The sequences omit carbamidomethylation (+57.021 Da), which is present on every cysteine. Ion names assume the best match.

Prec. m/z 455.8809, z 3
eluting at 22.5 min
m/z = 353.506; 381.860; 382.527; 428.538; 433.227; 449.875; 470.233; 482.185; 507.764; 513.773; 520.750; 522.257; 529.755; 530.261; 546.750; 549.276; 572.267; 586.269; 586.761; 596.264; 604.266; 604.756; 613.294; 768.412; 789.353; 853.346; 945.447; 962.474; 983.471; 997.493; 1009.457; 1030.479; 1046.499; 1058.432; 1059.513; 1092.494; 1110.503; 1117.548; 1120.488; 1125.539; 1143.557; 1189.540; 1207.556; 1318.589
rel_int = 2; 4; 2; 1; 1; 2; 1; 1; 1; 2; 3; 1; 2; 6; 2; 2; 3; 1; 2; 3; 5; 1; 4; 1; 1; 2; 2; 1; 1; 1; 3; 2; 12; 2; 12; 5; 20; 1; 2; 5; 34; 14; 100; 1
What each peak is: precursor-18(3+) 449.875, y3 482.185, y8-18(2+) 546.750, PTREE internal 613.294, y6-64 789.353, y7 1009.457, y8-64 1046.499, y8-18 1092.494, y8 1110.503, y9-64 1143.557, y9-18 1189.540, y9 1207.556
Suggested sequence: GTPTREEIRCM(ox)
Estimated confidence: 0.98
Mods: oxidation on M11 | Formula: C53H92N18O20S2 | Error: +2.3 ppm | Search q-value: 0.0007

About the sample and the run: The sample comes from Arabidopsis thaliana. The protease here was chymotrypsin.